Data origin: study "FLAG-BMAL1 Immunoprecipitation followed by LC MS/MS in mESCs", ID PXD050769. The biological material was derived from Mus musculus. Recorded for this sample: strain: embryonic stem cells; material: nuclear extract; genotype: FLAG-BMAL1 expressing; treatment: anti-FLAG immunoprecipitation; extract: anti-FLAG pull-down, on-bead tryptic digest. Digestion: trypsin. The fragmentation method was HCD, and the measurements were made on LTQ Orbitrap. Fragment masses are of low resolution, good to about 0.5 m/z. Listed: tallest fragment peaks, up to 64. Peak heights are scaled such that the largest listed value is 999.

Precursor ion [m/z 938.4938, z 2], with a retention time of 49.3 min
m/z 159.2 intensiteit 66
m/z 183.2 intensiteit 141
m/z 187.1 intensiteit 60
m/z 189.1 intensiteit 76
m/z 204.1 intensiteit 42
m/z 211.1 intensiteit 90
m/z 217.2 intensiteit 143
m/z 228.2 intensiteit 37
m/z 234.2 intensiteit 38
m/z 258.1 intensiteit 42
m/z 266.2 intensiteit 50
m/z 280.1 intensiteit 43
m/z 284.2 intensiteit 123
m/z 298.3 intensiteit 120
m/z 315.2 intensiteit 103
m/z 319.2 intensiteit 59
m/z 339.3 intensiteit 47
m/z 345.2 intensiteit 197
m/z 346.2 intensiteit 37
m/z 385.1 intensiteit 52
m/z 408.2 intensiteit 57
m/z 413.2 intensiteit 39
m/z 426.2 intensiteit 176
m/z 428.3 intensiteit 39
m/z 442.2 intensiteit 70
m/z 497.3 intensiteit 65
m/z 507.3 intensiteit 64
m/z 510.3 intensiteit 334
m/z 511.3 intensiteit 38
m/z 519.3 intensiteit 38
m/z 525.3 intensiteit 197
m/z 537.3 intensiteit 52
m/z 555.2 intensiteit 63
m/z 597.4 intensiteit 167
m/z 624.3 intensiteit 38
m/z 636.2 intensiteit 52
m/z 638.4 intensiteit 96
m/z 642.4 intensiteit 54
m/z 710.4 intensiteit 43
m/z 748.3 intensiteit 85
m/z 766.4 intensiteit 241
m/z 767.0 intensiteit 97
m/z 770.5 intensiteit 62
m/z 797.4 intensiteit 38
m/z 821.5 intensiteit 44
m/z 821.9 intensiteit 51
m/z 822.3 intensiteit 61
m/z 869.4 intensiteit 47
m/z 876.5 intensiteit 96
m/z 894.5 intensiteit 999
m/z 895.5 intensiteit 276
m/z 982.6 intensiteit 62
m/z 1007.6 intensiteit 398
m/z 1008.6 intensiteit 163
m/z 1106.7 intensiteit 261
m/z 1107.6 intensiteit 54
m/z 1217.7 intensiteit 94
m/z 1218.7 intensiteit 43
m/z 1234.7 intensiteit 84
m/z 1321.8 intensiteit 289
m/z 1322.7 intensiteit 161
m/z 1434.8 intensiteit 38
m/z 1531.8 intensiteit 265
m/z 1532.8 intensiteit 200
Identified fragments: a2+ = 189.1, b2+ = 217.2, y2-H2O+ = 266.2, y2+ = 284.2, b3+ = 345.2, y3+ = 413.2, b4+ = 442.2, y4+ = 510.3, y4+ isotope = 511.3, b5-H2O+ = 537.3, b5+ = 555.2, y5+ = 597.4, b6-H2O+ = 624.3, b6+ = 642.4, y6+ = 710.4, y14++ = 766.4, b7+ = 770.5, y7+ = 797.4, y15-H2O++ = 821.5, b8+ = 869.4, y8-H2O+ = 876.5, y8+ = 894.5, y8+ isotope = 895.5, b9+ = 982.6, y9+ = 1007.6, y9+ isotope = 1008.6, y10+ = 1106.7, y10+ isotope = 1107.6, y11-NH3+ = 1217.7, y11-NH3+ isotope = 1218.7, y11+ = 1234.7, y12+ = 1321.8, y12+ isotope = 1322.7, y13+ = 1434.8, y14+ = 1531.8, y14+ isotope = 1532.8
Best match: SEQPLSQVLPSLSPEHK [99%]
PTMs: none | Elemental formula: C82H134N22O28 | Calculated monoisotopic mass: 1874.9738 Da | Mass error: -0.4 ppm | Explained intensity: 72% | Bond coverage: 14 of 16 | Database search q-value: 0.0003 | Protein match: Serine/arginine repetitive matrix protein 2 (Srrm2, Q8BTI8) | Taxon: Mus musculus | Measured neutral mass: 1874.973 Da | Residues the ladder does not order: S1-E2, H16-K17